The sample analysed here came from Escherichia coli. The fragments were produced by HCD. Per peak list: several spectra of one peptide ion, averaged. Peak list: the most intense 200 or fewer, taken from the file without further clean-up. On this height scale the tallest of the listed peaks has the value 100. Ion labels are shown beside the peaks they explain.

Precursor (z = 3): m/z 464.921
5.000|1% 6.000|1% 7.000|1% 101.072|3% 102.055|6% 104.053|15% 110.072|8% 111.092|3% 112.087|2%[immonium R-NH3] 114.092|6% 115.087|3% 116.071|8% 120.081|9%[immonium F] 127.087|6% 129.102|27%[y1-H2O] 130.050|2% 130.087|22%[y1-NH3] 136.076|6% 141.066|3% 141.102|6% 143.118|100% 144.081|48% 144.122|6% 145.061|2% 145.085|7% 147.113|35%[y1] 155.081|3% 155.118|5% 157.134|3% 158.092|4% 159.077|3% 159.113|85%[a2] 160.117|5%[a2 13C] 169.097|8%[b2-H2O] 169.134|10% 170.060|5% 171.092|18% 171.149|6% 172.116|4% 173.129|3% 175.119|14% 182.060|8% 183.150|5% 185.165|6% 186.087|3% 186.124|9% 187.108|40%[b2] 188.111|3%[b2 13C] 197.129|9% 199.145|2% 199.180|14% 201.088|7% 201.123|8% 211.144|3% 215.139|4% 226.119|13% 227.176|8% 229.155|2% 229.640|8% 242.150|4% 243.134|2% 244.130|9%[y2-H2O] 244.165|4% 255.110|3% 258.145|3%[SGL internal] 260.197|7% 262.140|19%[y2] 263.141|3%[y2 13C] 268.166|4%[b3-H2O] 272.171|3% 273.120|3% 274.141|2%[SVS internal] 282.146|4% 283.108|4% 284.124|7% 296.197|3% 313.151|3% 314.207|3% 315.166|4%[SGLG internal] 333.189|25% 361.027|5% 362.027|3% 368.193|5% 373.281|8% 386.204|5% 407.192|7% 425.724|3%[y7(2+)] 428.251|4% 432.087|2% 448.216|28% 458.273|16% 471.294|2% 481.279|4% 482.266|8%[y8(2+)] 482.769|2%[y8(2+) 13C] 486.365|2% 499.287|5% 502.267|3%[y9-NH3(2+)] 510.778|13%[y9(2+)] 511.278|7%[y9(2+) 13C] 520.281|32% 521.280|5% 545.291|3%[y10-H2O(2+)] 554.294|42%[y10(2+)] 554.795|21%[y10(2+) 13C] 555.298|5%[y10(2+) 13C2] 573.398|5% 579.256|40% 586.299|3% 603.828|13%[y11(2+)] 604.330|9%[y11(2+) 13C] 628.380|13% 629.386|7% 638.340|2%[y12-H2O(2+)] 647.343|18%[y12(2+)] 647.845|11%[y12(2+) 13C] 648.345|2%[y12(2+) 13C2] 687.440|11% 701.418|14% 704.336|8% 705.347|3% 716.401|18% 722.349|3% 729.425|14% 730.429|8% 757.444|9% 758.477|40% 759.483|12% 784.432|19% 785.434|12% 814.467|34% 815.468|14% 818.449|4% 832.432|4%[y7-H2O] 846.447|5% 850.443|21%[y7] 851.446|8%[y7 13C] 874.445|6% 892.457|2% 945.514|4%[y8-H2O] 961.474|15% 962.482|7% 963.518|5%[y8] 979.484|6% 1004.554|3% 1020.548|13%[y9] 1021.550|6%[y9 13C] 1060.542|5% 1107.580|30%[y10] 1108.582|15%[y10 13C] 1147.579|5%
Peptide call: VSVSGLGDRFIDK (prob. 0.99)
Elemental formula: C61H101N17O20 | Calculated mass: 1391.7409 Da | Source protein: Putative glucose-6-phosphate 1-epimerase (yeaD, P39173) | Species: Escherichia coli